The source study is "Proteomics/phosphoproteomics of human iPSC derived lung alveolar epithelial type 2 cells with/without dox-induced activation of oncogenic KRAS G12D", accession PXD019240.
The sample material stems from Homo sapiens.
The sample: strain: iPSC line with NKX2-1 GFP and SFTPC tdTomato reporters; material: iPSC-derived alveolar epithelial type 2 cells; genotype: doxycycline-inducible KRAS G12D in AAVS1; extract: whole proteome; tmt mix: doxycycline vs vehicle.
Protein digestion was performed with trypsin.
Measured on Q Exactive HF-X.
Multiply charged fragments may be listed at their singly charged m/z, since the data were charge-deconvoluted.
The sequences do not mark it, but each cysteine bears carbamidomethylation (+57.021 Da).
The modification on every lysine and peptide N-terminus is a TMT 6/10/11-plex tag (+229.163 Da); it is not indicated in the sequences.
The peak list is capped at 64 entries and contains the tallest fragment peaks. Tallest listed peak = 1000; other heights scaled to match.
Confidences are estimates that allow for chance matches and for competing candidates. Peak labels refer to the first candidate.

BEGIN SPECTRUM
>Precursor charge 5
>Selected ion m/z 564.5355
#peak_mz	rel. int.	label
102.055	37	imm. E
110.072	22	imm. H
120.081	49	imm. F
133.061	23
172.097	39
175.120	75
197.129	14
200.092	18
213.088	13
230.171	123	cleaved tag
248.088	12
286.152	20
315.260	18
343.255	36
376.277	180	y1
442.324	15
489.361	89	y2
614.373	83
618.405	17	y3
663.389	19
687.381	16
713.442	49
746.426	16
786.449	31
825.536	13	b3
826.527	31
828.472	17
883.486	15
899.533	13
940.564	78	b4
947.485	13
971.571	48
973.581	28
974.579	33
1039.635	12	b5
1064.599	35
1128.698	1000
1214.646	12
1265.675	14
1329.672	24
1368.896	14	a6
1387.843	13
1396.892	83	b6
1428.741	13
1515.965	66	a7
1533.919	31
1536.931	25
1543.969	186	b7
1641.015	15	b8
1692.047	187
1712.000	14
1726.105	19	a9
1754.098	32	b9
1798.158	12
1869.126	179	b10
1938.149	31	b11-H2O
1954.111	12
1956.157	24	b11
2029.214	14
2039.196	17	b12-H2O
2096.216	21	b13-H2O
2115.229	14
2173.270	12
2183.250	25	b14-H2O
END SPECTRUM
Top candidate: TKHDVKFPLDSTGSELK
Estimated confidence: 99%
Modifications: only the fixed ones; Formula: C116[13C]16H216N26[15N]4O36; Cleavages seen: 12 of 16; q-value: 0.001; Organism: Homo sapiens; Measured neutral mass: 2817.641 Da; Residues the ladder does not order: T1-H3, T12-S14